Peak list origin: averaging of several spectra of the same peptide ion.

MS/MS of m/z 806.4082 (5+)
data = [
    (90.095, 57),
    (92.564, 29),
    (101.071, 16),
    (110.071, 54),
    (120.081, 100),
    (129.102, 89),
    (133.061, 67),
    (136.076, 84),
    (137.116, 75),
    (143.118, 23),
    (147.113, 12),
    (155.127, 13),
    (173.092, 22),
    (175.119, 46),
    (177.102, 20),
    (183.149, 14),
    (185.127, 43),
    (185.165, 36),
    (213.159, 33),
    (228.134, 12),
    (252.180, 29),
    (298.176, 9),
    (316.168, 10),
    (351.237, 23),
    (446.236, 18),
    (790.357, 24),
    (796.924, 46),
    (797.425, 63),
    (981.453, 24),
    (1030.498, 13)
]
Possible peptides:
1) VLCAAQPLSIQVHPN(+0.98)KHNSEIGFAKENAAGIPMDAAER: very low
2) VLCAAQPLSIQVHPNKHN(+0.98)SEIGFAKENAAGIPMDAAER: very low
3) VLCAAQPLSIQVHPNKHNSEIGFAKEN(+0.98)AAGIPMDAAER: very low
Same sequence; the site is what is uncertain.
Ions assigned under the best match: Q immonium 101.071; H immonium 110.071; F immonium 120.081; y1 175.119; a2 185.165; b2 213.159; internal PLS 298.176; b3 316.168; y4 446.236; y10 1030.498

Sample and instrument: Sample species: Escherichia coli. Tandem mass spectra were obtained by HCD.